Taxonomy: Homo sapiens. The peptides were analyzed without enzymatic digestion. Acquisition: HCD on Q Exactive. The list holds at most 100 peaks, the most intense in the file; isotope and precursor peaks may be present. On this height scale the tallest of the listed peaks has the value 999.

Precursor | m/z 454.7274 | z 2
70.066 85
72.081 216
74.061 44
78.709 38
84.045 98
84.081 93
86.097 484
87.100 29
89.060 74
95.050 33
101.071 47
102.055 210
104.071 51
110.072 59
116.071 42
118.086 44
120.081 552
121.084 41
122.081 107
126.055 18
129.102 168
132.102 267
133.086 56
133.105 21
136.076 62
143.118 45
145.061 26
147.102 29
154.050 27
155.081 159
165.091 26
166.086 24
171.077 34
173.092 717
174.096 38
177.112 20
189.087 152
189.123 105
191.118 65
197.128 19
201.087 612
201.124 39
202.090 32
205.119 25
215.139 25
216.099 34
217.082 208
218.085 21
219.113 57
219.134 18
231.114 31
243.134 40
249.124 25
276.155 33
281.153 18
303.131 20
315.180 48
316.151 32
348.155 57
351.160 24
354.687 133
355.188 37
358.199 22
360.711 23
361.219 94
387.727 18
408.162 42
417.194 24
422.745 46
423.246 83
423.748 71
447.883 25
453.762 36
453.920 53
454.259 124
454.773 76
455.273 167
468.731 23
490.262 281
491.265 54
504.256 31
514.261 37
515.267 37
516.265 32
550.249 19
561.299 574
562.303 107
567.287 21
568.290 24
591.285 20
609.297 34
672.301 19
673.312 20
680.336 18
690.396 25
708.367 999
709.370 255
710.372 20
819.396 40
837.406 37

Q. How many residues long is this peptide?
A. Residue count: 8.

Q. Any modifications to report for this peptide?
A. No, none.

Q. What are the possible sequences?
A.
#1 AEFAERSV (confident, 99%)

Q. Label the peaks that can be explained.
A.
  72.081 imm. V
  84.045 imm. E-H2O
  102.055 imm. E
  118.086 y1+
  120.081 imm. F
  121.084 imm. F isotope
  173.092 a2+
  174.096 a2+ isotope
  191.118 int FA-CO
  201.087 b2+
  202.090 b2+ isotope
  205.119 y2+
  219.113 int FA
  281.153 y5++
  348.155 b3+
  354.687 y6++
  355.188 y6++ isotope
  361.219 y3+
  490.262 y4+
  491.265 y4+ isotope
  504.256 int FAER
  561.299 y5+
  562.303 y5+ isotope
  708.367 y6+
  709.370 y6+ isotope
  710.372 y6+ 2nd isotope
  819.396 y7-H2O+
  837.406 y7+